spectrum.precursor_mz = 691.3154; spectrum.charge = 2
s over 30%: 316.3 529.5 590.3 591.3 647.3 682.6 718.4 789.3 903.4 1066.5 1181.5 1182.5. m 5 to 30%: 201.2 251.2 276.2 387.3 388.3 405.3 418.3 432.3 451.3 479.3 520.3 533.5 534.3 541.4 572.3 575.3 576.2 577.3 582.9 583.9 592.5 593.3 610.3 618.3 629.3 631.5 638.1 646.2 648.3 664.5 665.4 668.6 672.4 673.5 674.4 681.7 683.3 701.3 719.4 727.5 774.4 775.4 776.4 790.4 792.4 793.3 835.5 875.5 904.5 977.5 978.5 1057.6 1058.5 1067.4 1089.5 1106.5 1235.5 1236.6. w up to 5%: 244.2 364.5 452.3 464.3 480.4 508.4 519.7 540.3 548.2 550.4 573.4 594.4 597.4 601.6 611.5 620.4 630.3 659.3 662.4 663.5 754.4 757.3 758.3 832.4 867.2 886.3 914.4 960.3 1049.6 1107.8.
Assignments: 201.2 is b(2) | 276.2 is y(2) | 316.3 is b(3) | 387.3 is y(3)-H2O | 405.3 is y(3) | 479.3 is b(4) | 480.4 is b(4) M+1 | 572.3 is y(5)-H2O | 575.3 is b(5)-H2O | 576.2 is b(5)-NH3 | 577.3 is b(5)-NH3 M+1 | 590.3 is y(5) | 593.3 is b(5) | 594.4 is b(5) M+1 | 647.3 is b(6)-NH3 | 648.3 is b(6)-NH3 M+1 | 682.6 is prec-H2O++ | 701.3 is y(6)-NH3 | 718.4 is y(6) | 719.4 is y(6) M+1 | 774.4 is b(7)-H2O | 775.4 is b(7)-NH3 | 776.4 is b(7)-NH3 M+1 | 789.3 is y(7) | 790.4 is y(7) M+1 | 792.4 is b(7) | 793.3 is b(7) M+1 | 832.4 is b(8)-NH3 | 903.4 is y(8) | 904.5 is y(8) M+1 | 977.5 is b(9) | 978.5 is b(9) M+1 | 1049.6 is y(9)-NH3 | 1066.5 is y(9) | 1067.4 is y(9) M+1 | 1089.5 is b(10)-NH3 | 1106.5 is b(10) | 1181.5 is y(10) | 1182.5 is y(10) M+1 | 1235.5 is b(11) | 1236.6 is b(11) M+1
Possible sequences:
1) SLDYNAQGQEEK (very high, 99%)
Modified residues: none; Molecular formula: C57H88N16O24; Calculated monoisotopic mass: 1380.6157 Da; Precursor mass error: +0.4 ppm; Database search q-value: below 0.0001; Observed mass: 1380.616 Da

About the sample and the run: The study covers Bathymodiolus thermophilus and Bathymodiolus azoricus. Digestion protease: trypsin. MS2 resolution: low (0.5 m/z tolerance).